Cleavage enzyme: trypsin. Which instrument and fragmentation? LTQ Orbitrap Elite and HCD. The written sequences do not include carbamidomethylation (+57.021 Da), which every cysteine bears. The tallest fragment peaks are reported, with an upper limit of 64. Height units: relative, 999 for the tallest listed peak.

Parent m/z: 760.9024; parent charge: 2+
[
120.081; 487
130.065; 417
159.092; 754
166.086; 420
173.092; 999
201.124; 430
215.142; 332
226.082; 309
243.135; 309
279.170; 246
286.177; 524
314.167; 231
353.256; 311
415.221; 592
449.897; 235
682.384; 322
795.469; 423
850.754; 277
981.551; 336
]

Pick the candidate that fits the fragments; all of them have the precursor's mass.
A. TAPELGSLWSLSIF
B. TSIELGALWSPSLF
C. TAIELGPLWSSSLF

Candidate C, TAIELGPLWSSSLF. The counts of b and y ions that match are 3 for A, 2 for B and 8 for C.

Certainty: very high, 99%
Assigned peaks: 120.08: imm(F), 159.09: imm(W), 166.09: y1, 173.09: b2, 201.12: int. SL, 215.14: int. IE-28, 243.14: int. IE, 279.17: y2, 286.18: b3, 415.22: b4, 682.38: b7, 795.47: b8, 981.55: b9